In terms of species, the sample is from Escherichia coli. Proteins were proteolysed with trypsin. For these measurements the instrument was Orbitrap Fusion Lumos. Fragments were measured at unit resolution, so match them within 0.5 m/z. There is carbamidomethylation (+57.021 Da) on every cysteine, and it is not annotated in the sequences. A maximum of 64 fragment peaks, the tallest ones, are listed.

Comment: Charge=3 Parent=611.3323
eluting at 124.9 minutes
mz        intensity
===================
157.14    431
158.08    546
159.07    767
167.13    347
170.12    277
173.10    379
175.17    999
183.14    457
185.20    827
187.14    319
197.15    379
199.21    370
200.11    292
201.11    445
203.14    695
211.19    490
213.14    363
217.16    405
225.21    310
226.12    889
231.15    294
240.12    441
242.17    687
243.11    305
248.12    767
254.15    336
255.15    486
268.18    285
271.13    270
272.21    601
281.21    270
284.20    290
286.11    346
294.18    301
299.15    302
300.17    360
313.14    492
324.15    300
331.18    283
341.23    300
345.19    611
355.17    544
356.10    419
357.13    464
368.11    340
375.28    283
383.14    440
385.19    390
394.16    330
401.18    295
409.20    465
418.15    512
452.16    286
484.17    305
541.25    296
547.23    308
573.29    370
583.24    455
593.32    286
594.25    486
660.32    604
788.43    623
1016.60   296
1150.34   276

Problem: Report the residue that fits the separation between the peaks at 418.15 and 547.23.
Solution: Observed 129.08, residue mass 129.04, matched to glutamate (E).

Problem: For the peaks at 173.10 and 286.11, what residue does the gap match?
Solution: A residue mass of 113.08, that of leucine or isoleucine (L/I), matches the observed gap of 113.01.

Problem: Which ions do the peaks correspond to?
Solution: 248.12 is y2, 418.15 is y4, 547.23 is y5, 660.32 is y6, 331.18 is y6^2+, 788.43 is y7, 1016.60 is y9, 173.10 is b2, 286.11 is b3, 231.15 is y2-17, 401.18 is y4-17, 268.18 is b3-18

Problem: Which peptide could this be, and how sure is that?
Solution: DGISALQMDIKIEGITK (prob. 99%)

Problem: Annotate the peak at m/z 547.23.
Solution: m/z 547.23, ion y5, the last 5 residues (EGITK), charge 1+.

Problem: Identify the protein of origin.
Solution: Polyribonucleotide nucleotidyltransferase (pnp, Q8X9M3), residues 500 to 516.